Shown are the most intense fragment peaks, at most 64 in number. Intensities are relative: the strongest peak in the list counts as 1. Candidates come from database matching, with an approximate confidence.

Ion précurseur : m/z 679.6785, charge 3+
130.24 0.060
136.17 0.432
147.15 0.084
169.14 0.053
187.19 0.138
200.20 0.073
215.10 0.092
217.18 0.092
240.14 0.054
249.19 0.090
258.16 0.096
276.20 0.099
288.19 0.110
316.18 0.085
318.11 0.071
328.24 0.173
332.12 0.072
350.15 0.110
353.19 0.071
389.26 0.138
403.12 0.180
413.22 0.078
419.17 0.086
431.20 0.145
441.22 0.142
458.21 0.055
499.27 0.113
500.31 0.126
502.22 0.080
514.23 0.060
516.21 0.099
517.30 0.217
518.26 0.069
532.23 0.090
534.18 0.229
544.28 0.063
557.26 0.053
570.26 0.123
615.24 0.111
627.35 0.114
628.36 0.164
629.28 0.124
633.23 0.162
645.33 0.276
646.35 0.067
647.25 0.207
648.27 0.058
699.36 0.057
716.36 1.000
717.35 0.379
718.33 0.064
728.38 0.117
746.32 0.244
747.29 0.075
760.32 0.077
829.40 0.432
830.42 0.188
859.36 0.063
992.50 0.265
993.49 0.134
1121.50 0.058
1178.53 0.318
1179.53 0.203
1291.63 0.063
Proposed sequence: VDTDAMLIGEYIAQQLEK, probability 0.99
Mods: none
Molecular formula: C89H145N21O31S
Calculated mass: 2036.0136 Da
Bonds covered: 16 of 17
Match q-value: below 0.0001
Organism: Trichodesmium erythraeum
Neutral mass: 2036.014 Da
Order taken from the database: V1-D2
Fragment matches: 147.15 = y1 | 276.20 = y2 | 389.26 = y3 | 517.30 = y4 | 645.33 = y5 | 716.36 = y6 | 829.40 = y7 | 992.50 = y8 | 1121.50 = y9 | 1178.53 = y10 | 1291.63 = y11 | 215.10 = b2 | 316.18 = b3 | 431.20 = b4 | 502.22 = b5 | 633.23 = b6 | 746.32 = b7 | 859.36 = b8 | 258.16 = y2-H2O | 499.27 = y4-H2O | 500.31 = y4-NH3 | 627.35 = y5-H2O | 628.36 = y5-NH3 | 699.36 = y6-NH3 | 413.22 = b4-H2O | 615.24 = b6-H2O | 728.38 = b7-H2O | 514.23 = b10-H2O 2+ | 288.19 = a3 | 403.12 = a4 | 136.17 = immonium Y | 518.26 = y4 isotope | 717.35 = y6 isotope | 747.29 = b7 isotope | 830.42 = y7 isotope | 993.49 = y8 isotope | 1179.53 = y10 isotope

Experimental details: organism=Trichodesmium erythraeum IMS101. The sample: strain: IMS101. Proteins were digested with trypsin. For these measurements the instrument was Orbitrap Fusion. Expect fragment mass errors of up to 0.5 m/z.